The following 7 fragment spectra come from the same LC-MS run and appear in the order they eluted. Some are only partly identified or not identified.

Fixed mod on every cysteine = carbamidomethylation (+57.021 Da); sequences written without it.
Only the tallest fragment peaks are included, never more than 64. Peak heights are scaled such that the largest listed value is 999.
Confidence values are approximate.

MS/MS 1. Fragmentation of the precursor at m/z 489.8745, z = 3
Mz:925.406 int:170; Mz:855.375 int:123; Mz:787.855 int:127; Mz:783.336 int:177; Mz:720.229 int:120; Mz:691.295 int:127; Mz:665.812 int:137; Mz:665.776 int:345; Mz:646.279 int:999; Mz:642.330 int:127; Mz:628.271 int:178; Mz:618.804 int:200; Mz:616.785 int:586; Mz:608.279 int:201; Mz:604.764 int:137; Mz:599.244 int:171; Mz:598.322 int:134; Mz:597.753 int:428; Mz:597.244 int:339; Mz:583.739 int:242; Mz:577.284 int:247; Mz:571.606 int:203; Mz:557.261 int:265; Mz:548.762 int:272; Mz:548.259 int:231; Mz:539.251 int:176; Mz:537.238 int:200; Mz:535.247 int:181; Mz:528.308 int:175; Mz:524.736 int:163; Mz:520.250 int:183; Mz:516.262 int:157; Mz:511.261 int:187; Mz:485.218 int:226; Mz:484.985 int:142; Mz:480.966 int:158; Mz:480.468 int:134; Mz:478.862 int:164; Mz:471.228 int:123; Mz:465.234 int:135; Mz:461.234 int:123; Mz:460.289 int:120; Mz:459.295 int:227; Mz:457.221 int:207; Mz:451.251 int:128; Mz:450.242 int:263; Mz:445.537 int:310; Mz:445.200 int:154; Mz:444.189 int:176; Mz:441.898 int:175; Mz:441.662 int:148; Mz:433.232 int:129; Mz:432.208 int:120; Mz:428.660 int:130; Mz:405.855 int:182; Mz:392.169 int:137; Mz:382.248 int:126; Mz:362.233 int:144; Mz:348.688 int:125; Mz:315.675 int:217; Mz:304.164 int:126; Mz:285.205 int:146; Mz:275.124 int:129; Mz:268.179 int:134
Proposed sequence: HHGLAAHS(+79.97)SGEER (prob. 55%) or HHGLAAHSS(+79.97)GEER (prob. 40%)
Neutral mass: 1466.602 Da
Ions assigned, assuming the first:
  275.124 b_2
  304.164 y_2
  392.169 y_7-H3PO4(2+)
  444.189 y_12(3+)
  457.221 precursor-H3PO4(3+)
  516.262 b_5
  548.259 y_11-H3PO4(2+)
  548.762 y_11-H3PO4(2+) isotope
  597.244 y_11(2+)
  616.785 y_12-H3PO4(2+)
  646.279 y_6-H3PO4
  665.776 y_12(2+)
  783.336 y_7-H3PO4
  925.406 y_9-H3PO4

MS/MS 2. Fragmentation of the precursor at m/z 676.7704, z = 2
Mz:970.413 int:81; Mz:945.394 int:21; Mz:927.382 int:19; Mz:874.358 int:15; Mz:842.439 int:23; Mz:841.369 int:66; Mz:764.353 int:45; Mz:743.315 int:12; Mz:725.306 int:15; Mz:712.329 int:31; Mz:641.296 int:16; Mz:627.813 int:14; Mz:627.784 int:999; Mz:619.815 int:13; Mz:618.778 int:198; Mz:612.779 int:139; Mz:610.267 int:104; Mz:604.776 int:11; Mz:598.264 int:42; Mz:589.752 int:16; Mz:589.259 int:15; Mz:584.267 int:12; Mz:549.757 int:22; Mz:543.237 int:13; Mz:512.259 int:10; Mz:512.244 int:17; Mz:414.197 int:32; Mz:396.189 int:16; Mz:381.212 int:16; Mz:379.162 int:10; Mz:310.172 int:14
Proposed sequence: SS(+79.97)KEEAEMAYK (prob. 85%) or S(+79.97)SKEEAEMAYK (prob. 15%)
Calculated mass: 1351.5367 Da; Matched intensity: 66%; Neutral mass: 1351.526 Da
Ions assigned, assuming the first:
  310.172 y_2
  381.212 y_3
  414.197 b_4-H3PO4
  512.259 y_4
  543.237 b_5-H3PO4
  549.757 y_9(2+)
  584.267 y_10-H3PO4(2+)
  627.784 precursor-H3PO4(2+)
  641.296 y_5
  712.329 y_6
  743.315 b_7-H3PO4
  841.369 y_7
  874.358 b_8-H3PO4
  945.394 b_9-H3PO4
  970.413 y_8

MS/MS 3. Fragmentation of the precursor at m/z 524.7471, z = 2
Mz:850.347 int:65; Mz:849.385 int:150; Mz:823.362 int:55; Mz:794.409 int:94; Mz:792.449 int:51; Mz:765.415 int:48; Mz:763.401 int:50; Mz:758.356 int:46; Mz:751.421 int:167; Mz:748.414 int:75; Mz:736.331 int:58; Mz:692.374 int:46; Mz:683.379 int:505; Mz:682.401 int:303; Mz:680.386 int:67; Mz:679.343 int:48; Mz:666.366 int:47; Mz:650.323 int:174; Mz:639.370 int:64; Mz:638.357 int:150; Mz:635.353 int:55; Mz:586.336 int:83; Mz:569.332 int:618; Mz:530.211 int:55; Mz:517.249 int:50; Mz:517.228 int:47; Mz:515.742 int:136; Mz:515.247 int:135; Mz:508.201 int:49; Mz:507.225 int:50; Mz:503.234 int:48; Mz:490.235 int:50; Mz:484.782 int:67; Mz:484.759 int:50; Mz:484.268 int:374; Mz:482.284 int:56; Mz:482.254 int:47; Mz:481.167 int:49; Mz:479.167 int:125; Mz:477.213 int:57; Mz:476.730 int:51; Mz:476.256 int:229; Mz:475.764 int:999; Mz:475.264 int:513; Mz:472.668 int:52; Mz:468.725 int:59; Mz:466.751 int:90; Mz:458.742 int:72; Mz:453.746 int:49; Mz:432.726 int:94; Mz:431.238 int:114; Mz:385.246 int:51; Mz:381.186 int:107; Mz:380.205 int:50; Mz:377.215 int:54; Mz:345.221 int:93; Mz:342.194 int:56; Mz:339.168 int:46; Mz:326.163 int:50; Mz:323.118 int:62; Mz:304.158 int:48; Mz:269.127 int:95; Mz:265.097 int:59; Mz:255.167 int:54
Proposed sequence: AQS(+79.97)LSHGLR (prob. 95%)
Calculated mass: 1047.4863 Da; Matched intensity: 26%; Neutral mass: 1047.480 Da
Ions assigned:
  269.127 b_3-H3PO4
  345.221 y_3
  475.764 precursor-H3PO4(2+)
  482.284 y_4
  515.742 precursor-H2O(2+)
  682.401 y_6
  751.421 y_7-H3PO4
  849.385 y_7

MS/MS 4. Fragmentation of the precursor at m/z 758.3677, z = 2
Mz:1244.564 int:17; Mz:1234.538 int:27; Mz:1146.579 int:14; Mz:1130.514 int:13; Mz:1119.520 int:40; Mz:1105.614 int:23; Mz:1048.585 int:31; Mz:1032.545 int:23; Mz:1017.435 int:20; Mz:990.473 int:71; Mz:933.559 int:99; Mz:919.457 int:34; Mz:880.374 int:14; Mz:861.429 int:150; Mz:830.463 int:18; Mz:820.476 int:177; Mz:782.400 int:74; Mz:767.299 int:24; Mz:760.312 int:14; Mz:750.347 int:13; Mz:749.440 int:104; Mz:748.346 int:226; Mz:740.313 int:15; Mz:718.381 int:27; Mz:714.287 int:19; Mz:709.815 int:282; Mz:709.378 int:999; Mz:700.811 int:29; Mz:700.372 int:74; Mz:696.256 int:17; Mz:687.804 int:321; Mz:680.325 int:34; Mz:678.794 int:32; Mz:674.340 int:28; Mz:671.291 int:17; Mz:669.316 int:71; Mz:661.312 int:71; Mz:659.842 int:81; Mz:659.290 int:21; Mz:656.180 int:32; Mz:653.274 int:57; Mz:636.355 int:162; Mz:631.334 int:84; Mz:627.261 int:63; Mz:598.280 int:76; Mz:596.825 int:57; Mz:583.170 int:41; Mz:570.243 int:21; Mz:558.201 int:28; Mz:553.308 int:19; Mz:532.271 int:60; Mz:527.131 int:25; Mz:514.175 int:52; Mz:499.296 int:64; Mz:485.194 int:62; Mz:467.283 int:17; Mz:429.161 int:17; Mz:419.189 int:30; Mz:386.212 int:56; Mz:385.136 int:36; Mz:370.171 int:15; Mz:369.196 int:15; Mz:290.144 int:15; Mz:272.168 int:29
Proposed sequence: VGS(+79.97)SGDIALHINPR (prob. 95%)
Calculated mass: 1514.7243 Da; Matched intensity: 57%; Neutral mass: 1514.721 Da
Ions assigned:
  272.168 y_2
  370.171 b_5-H3PO4
  386.212 y_3
  467.283 y_8(2+)
  485.194 b_6-H3PO4
  499.296 y_4
  553.308 y_10(2+)
  583.170 b_6
  596.825 y_11(2+)
  598.280 b_7-H3PO4
  631.334 y_12-H3PO4(2+)
  636.355 y_5
  659.842 y_13-H3PO4(2+)
  669.316 b_8-H3PO4
  680.325 y_12(2+)
  696.256 b_7
  709.378 precursor-H3PO4(2+)
  749.440 y_6
  767.299 b_8
  782.400 b_9-H3PO4
  820.476 y_7
  880.374 b_9
  919.457 b_10-H3PO4
  933.559 y_8
  1017.435 b_10
  1032.545 b_11-H3PO4
  1048.585 y_9
  1105.614 y_10
  1130.514 b_11
  1146.579 b_12-H3PO4
  1244.564 b_12

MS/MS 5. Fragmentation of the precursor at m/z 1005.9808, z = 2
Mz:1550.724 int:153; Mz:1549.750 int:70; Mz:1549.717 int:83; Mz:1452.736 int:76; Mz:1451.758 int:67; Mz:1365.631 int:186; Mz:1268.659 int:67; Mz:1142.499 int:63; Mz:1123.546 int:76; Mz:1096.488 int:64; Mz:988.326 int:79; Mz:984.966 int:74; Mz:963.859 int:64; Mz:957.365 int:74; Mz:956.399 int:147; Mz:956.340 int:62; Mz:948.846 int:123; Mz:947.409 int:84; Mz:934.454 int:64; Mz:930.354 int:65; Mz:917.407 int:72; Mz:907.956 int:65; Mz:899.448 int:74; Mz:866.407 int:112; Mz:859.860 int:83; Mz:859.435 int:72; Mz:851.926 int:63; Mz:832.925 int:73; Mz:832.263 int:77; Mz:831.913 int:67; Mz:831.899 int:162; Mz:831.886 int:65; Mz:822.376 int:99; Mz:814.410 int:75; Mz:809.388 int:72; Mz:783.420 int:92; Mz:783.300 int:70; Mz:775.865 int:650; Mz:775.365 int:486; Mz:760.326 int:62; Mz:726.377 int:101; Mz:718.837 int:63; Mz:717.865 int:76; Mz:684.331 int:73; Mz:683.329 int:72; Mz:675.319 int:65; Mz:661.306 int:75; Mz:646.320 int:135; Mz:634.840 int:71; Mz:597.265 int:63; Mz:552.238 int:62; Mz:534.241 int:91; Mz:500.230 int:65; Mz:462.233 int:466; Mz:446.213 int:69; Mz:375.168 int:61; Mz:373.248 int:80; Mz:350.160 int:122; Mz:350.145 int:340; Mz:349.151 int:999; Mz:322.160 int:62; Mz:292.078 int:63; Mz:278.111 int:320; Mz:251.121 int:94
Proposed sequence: NYALPSPATTEGGSLT(+79.97)PVR (prob. 80%) or NYALPSPATTEGGS(+79.97)LTPVR (prob. 10%)
Neutral mass: 2009.947 Da
Ions assigned, assuming the first:
  278.111 b_2
  349.151 b_3
  462.233 b_4
  500.230 PATTE internal
  534.241 y_4-H2O
  646.320 b_6
  683.329 y_13(2+)
  726.377 y_15-H3PO4(2+)
  775.365 y_15(2+)
  775.865 y_15(2+) isotope
  809.388 y_7
  814.410 b_8
  831.913 y_16(2+)
  866.407 y_8
  1096.488 y_10
  1365.631 y_13
  1451.758 y_15-H3PO4
  1549.717 y_15
  1550.724 y_15 isotope

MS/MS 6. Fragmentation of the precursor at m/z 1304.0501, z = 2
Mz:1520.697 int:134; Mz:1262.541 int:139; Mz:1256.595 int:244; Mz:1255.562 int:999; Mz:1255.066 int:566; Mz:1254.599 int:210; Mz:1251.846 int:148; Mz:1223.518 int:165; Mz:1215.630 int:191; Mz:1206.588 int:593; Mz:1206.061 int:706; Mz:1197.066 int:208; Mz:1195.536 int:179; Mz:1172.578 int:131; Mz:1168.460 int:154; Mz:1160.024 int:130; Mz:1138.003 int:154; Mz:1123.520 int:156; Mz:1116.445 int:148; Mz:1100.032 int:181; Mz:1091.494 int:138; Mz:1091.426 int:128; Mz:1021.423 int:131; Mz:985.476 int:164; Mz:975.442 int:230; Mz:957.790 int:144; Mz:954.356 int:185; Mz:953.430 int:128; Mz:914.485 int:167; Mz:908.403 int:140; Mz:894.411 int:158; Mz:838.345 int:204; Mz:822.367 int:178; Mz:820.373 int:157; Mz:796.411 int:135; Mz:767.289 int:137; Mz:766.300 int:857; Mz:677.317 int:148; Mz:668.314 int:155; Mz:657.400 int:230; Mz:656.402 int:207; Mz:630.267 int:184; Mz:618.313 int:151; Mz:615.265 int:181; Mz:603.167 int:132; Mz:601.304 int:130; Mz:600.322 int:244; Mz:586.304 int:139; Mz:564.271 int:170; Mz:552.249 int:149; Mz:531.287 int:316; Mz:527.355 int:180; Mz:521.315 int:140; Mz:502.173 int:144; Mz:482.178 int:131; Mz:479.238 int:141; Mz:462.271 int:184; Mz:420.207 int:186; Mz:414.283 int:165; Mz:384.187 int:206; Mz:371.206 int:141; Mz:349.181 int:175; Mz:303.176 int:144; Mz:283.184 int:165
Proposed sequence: FSKVS(+79.97)S(+79.97)PAPMEGGEEEEELLGPK (prob. 85%)
Calculated mass: 2606.0900 Da; Matched intensity: 24%; Neutral mass: 2606.086 Da
Ions assigned:
  462.271 b_4
  527.355 y_5
  531.287 b_5-H3PO4
  656.402 y_6
  822.367 y_15(2+)
  914.485 y_8
  1138.003 y_21-H3PO4(2+)
  1172.578 y_10
  1223.518 b_11-H3PO4
  1255.066 precursor-H3PO4(2+)
  1255.562 precursor-H3PO4(2+) isotope

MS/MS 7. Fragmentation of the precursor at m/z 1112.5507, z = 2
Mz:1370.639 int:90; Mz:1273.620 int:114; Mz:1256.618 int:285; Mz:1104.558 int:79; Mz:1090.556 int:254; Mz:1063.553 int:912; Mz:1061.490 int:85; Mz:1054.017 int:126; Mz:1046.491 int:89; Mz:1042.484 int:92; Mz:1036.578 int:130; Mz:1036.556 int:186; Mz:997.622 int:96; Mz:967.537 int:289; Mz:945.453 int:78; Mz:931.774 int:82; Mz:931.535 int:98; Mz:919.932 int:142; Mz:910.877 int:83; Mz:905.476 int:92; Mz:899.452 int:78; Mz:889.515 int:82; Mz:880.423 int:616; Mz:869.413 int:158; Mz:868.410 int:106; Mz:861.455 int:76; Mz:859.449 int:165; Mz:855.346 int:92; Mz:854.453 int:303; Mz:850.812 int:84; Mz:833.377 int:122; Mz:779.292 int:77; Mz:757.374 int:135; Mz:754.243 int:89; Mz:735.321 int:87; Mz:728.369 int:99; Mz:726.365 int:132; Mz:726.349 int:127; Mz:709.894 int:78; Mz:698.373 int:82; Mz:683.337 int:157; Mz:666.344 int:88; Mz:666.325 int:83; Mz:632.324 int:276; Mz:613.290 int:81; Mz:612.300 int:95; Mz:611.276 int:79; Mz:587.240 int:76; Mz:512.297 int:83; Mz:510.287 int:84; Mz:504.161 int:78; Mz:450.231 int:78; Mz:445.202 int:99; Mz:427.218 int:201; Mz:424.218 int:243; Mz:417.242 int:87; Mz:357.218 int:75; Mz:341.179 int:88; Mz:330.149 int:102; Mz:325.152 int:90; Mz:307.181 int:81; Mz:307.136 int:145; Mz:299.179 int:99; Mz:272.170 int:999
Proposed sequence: SPLELGEKLS(+79.97)PLPGGPGAGDPR (prob. 90%)
Calculated mass: 2223.0937 Da; Matched intensity: 45%; Neutral mass: 2223.087 Da
Ions assigned:
  272.170 y_2
  427.218 b_4
  510.287 PLELG internal
  698.373 a_7
  726.349 y_8
  726.365 b_7
  854.453 b_8
  880.423 y_10
  899.452 y_18(2+)
  967.537 b_9
  1036.556 b_10-H3PO4
  1063.553 precursor-H3PO4(2+)
  1090.556 y_12
  1370.639 y_14

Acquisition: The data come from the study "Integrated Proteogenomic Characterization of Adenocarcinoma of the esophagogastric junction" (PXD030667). The sample under study is from Homo sapiens. Proteogenomic study of adenocarcinoma of the esophagogastric junction (AEG), profiling the proteome and phosphoproteome of tumor tissues and paired normal adjacent tissues from 103 untreated patients. Tumor versus normal differences and proteomic subtypes of tumors were examined. The peptides come from proteins digested with trypsin. Analysis was carried out on autoflex.